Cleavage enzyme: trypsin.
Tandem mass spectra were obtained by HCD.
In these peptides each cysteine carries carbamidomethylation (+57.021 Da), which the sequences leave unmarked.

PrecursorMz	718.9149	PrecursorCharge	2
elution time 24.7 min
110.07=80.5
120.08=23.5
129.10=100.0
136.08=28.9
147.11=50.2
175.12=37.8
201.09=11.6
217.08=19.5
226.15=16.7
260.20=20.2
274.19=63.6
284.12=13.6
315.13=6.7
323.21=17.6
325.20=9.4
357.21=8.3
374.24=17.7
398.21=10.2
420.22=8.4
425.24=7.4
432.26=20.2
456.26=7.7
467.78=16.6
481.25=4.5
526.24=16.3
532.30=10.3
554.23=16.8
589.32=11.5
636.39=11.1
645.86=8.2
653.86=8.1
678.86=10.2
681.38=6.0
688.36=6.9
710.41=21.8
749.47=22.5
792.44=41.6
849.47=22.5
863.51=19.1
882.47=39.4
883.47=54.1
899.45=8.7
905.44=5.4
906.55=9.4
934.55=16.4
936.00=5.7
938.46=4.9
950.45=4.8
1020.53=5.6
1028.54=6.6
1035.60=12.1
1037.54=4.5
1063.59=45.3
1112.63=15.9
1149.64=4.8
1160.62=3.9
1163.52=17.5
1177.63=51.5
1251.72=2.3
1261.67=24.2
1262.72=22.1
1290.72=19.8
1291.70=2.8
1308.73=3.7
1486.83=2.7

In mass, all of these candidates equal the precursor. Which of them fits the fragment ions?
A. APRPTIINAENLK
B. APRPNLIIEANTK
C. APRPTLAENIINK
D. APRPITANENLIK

A

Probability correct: 99%
Peak identities:
m/z 129.10: y1-H2O
m/z 147.11: y1
m/z 260.20: y2
m/z 315.13: internal NAE
m/z 325.20: b3
m/z 357.21: y3-NH3
m/z 374.24: y3
m/z 432.26: b8++
m/z 467.78: b9++
m/z 532.30: b10++
m/z 589.32: b11++
m/z 636.39: b6
m/z 645.86: b12++
m/z 688.36: y6
m/z 710.41: precursor-NH3++
m/z 749.47: b7
m/z 863.51: b8
m/z 906.55: a9
m/z 934.55: b9
m/z 1035.60: a10
m/z 1063.59: b10
m/z 1112.63: y10
m/z 1149.64: a11
m/z 1177.63: b11
m/z 1262.72: a12
m/z 1290.72: b12